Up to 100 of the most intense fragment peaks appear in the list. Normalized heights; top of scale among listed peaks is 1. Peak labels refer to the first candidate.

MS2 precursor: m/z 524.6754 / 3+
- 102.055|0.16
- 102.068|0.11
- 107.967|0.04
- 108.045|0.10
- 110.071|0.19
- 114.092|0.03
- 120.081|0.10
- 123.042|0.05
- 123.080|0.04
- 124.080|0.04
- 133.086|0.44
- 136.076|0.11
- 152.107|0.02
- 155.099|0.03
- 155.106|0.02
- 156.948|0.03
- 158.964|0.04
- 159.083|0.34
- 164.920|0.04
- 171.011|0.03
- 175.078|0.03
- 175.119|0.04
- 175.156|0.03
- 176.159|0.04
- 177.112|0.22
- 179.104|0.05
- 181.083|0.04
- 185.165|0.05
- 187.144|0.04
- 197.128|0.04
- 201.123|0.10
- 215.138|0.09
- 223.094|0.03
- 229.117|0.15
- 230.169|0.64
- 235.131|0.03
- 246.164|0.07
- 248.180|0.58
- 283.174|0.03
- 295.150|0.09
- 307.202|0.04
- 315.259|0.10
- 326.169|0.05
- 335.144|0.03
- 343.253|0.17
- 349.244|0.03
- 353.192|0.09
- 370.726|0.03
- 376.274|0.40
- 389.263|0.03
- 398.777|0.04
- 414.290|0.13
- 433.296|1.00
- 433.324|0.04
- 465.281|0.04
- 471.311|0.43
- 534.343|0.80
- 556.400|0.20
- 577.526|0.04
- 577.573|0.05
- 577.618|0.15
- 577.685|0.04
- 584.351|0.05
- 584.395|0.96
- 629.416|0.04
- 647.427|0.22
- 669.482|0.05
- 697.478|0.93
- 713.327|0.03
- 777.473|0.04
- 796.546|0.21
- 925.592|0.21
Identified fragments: {"102.06": "imm E", "187.14": "LT-28 internal", "197.13": "LT-18 internal", "201.12": "VE-28 internal", "215.14": "LT internal", "229.12": "VE internal", "230.17": "tag ion", "315.26": "a1", "343.25": "b1", "376.27": "y1", "414.29": "b2", "433.30": "y2", "471.31": "b3", "534.34": "y3", "556.40": "a4", "584.40": "b4", "629.42": "y4-18", "647.43": "y4", "669.48": "a5", "697.48": "b5", "796.55": "b6", "925.59": "b7"}
Match: (tmt)-LAGILVELTGK(tmt)
Est. probability: 99%
Chemical formula: C67[13C]8H132N14[15N]2O19 | Precursor error: -1.3 ppm | Matched intensity: 64% | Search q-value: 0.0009 | From protein: Bifunctional ligase/repressor BirA (birA, P06709) | Observed mass: 1571.004 Da | Stretches of unproven order: none

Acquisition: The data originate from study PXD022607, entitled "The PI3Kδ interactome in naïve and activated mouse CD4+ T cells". Origin (species): Mus musculus. Recorded for this sample: material: CD4+ T cell blasts; extract: streptavidin affinity purification; mixed: p110δ-AviTag vs control pull-down, unstimulated vs TCR-stimulated. Digestion enzyme: trypsin. Fragmentation: HCD; instrument: Q Exactive Plus.